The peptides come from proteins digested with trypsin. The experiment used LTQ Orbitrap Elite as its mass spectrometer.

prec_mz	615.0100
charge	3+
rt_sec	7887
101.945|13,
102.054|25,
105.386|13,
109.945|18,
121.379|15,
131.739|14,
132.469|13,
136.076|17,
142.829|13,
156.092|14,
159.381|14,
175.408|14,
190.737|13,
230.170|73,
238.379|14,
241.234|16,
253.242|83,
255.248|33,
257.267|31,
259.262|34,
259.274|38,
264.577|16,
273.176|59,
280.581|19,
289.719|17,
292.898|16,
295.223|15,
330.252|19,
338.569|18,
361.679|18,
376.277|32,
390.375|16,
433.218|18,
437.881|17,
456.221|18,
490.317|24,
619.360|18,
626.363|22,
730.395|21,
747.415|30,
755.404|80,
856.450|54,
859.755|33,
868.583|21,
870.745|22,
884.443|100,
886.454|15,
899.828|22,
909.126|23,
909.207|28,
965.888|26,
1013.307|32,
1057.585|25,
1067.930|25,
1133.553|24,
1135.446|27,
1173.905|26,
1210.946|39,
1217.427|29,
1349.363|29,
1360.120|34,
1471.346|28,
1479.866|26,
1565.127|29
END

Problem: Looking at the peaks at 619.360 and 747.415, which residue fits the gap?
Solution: Subtraction gives 128.055, which matches the residue mass of glutamine (Q) (128.059).

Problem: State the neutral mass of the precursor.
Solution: It is 1842.008 Da, since (m/z − 1.00728) × 3 gives that value.

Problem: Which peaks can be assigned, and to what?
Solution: 376.28 = y1, 490.32 = y2, 619.36 = y3, 747.42 = y4, 626.36 = b5, 755.40 = b6, 884.44 = b7, 730.40 = y4-NH3, 856.45 = a7, 102.05 = Imm-E, 230.17 = intact tag

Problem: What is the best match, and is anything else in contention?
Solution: QRDLIEELVQENK(+229.16) (confident, 99%)